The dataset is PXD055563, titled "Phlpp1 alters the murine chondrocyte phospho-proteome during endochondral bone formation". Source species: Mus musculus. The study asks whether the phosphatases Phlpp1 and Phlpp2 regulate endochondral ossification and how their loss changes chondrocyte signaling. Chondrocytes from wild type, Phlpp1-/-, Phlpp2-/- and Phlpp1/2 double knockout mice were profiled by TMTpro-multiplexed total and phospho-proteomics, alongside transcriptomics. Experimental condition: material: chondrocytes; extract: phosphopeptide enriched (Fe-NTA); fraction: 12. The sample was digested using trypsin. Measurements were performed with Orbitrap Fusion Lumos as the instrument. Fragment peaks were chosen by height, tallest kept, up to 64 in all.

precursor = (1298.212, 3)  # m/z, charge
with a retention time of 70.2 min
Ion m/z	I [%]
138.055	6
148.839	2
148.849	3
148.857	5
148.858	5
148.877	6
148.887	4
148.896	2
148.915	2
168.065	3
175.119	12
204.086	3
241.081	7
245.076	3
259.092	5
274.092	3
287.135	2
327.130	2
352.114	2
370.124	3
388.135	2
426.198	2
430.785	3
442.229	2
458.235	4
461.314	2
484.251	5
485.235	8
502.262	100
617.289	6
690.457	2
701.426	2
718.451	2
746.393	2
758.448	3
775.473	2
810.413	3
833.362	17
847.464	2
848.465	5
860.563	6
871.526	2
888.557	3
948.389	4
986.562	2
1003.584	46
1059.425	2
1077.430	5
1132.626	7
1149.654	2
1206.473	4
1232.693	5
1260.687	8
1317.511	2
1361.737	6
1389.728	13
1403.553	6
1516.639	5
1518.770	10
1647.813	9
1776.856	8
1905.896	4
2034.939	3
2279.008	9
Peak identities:
y1+	175.119
EE-H2O internal	241.081
DE internal	245.076
EE internal	259.092
y2-NH3+	287.135
EEE-H2O internal	370.124
EEE internal	388.135
b1+	461.314
y4-H2O+	484.251
y4-NH3+	485.235
y4+	502.262
y5+	617.289
a4+	690.457
b4-NH3+	701.426
b4+	718.451
b5-NH3+	758.448
b5+	775.473
y7+	833.362
a6+	860.563
b6-NH3+	871.526
b6+	888.557
y8+	948.389
b7-NH3+	986.562
b7+	1003.584
y9-H2O+	1059.425
y9+	1077.430
b8+	1132.626
y10+	1206.473
a9+	1232.693
b9+	1260.687
y11-NH3+	1317.511
a10+	1361.737
b10+	1389.728
y12-H3PO4+	1403.553
y13-H3PO4+	1516.639
b11+	1518.770
b12+	1647.813
b13+	1776.856
b14+	1905.896
b15+	2034.939
b17+	2279.008
Peptide candidates:
#1 (tmtpro)-RGSLGIDEQEEEEEEEDIS(ph)QEEDSEDPTER	0.99
Monoisotopic mass: 3891.6140 Da | Bond coverage: 21 of 29 | Precursor neutral mass: 3891.614 Da